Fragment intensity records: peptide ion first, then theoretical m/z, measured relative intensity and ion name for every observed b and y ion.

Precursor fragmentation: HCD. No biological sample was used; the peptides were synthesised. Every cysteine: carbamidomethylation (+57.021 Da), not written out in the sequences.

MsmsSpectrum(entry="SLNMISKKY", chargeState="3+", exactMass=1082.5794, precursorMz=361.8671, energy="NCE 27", ms2={
    182.081: (23, "y1"),
    201.123: (27, "b2"),
    263.155: (4, "y4²⁺"),
    310.176: (44, "y2"),
    315.166: (20, "b3"),
    319.697: (6, "y5²⁺"),
    385.217: (28, "y6²⁺"),
    438.271: (13, "y3"),
    442.239: (100, "y7²⁺"),
    446.207: (6, "b4"),
    498.781: (32, "y8²⁺"),
    525.303: (63, "y4"),
    638.387: (67, "y5"),
    769.428: (18, "y6"),
    883.471: (6, "y7")
})

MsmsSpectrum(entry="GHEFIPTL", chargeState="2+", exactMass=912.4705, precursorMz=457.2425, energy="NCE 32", ms2={
    132.102: (30, "y1"),
    195.088: (45, "b2"),
    233.150: (18, "y2"),
    324.130: (67, "b3"),
    330.202: (27, "y3"),
    471.199: (100, "b4"),
    584.283: (86, "b5"),
    681.336: (2, "b6"),
    782.383: (4, "b7")
})

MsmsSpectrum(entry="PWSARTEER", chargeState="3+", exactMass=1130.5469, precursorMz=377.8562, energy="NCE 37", ms2={
    175.119: (100, "y1"),
    284.139: (6, "b2"),
    304.162: (85, "y2"),
    345.680: (3, "y5²⁺"),
    371.171: (1, "b3"),
    381.199: (10, "y6²⁺"),
    424.715: (51, "y7²⁺"),
    433.204: (12, "y3"),
    479.225: (4, "b8²⁺"),
    517.754: (67, "y8²⁺"),
    534.252: (43, "y4"),
    761.390: (2, "y6")
})

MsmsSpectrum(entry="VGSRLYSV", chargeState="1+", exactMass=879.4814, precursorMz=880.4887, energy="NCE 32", ms2={
    157.097: (1, "b2"),
    205.118: (1, "y2"),
    244.129: (2, "b3"),
    368.182: (1, "y3"),
    400.230: (24, "b4"),
    513.314: (6, "b5"),
    637.367: (2, "y5"),
    676.378: (7, "b6"),
    724.399: (2, "y6"),
    763.410: (9, "b7"),
    781.420: (100, "y7")
})

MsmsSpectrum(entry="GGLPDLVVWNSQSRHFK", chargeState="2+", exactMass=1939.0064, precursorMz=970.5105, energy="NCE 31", ms2={
    228.134: (3, "b3"),
    294.181: (4, "y2"),
    325.187: (2, "b4"),
    431.240: (4, "y3"),
    440.214: (4, "b5"),
    553.298: (12, "b6"),
    644.831: (3, "y10²⁺"),
    652.366: (16, "b7"),
    674.373: (3, "y5"),
    694.365: (4, "y11²⁺"),
    750.907: (20, "y12²⁺"),
    751.435: (8, "b8"),
    823.924: (10, "b15²⁺"),
    856.947: (100, "y14²⁺"),
    889.464: (11, "y7"),
    897.458: (14, "b16²⁺"),
    913.489: (4, "y15²⁺"),
    1003.507: (19, "y8"),
    1189.586: (38, "y9"),
    1288.655: (46, "y10"),
    1387.723: (16, "y11")
})

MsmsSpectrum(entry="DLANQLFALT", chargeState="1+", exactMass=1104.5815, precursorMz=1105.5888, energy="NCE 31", ms2={
    229.118: (63, "b2"),
    300.155: (69, "b3"),
    414.198: (62, "b4"),
    542.257: (100, "b5"),
    655.341: (84, "b6"),
    873.446: (52, "b8")
})

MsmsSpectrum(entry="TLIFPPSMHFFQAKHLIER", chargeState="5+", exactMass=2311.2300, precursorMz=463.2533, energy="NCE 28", ms2={
    175.119: (7, "y1"),
    215.139: (45, "b2"),
    304.162: (3, "y2"),
    328.223: (17, "b3"),
    334.198: (25, "y5²⁺"),
    398.245: (1, "y6²⁺"),
    417.246: (10, "y3"),
    430.244: (4, "y10³⁺"),
    433.764: (2, "y7²⁺"),
    475.292: (6, "b4"),
    475.930: (10, "y11³⁺"),
    497.793: (4, "y8²⁺"),
    519.610: (4, "y12³⁺"),
    530.330: (21, "y4"),
    548.621: (14, "y13³⁺"),
    549.290: (5, "b14³⁺"),
    571.327: (13, "y9²⁺"),
    572.344: (3, "b5"),
    580.972: (94, "y14³⁺"),
    586.302: (4, "b10²⁺"),
    613.323: (100, "y15³⁺"),
    644.862: (16, "y10²⁺"),
    662.345: (3, "y16³⁺"),
    667.389: (27, "y5"),
    713.391: (15, "y11²⁺"),
    778.911: (8, "y12²⁺"),
    795.484: (7, "y6"),
    822.427: (13, "y13²⁺"),
    823.432: (6, "b14²⁺"),
    866.521: (7, "y7"),
    870.954: (24, "y14²⁺"),
    994.579: (3, "y8"),
    1141.648: (3, "y9"),
    1288.716: (2, "y10")
})

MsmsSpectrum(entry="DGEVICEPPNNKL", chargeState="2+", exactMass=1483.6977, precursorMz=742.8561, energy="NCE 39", ms2={
    132.102: (3, "y1"),
    173.056: (28, "b2"),
    260.197: (7, "y2"),
    302.098: (100, "b3"),
    374.240: (4, "y3"),
    401.167: (16, "b4"),
    488.283: (2, "y4"),
    514.251: (1, "b5"),
    585.336: (19, "y5"),
    682.388: (88, "y6"),
    971.461: (3, "y8"),
    1084.546: (2, "y9")
})